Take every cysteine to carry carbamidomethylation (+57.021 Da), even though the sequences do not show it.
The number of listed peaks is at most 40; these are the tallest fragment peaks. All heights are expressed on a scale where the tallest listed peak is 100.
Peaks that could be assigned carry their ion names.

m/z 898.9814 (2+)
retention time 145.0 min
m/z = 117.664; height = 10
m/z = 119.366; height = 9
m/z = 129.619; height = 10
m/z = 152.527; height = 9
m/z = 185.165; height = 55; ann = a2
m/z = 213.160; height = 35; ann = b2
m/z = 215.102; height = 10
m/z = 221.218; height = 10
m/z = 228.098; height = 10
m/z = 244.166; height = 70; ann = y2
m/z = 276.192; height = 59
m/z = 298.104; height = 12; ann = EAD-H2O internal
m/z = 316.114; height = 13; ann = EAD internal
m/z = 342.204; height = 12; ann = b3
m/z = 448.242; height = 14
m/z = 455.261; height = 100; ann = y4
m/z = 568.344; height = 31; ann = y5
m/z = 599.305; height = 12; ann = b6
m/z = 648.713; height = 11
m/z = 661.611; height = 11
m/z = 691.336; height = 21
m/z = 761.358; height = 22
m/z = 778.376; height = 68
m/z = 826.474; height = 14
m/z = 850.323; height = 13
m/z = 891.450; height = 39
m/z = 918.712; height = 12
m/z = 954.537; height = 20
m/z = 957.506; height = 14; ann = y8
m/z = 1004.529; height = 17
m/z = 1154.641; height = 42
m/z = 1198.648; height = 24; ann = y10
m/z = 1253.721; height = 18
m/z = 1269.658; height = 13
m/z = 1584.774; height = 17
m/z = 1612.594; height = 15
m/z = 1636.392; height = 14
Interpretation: LVEADALQM[+15.9949]EIIPNPK
Probability correct: 0.90
Theoretical neutral mass: 1795.9390 Da | Matched intensity: 43% | Bond coverage: 7 of 15 | Precursor neutral mass: 1795.948 Da

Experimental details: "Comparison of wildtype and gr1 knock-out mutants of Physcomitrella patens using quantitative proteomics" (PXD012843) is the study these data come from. The biological source of the sample is Physcomitrium patens. The sample: material: protonema; treatment: high light; time: 1 h; mixed genotypes: wild type background (plastid roGFP2 sensor line) and gr1 knockout. Cleavage enzyme: trypsin. The mass spectrometer used was Q Exactive, with HCD as the fragmentation method.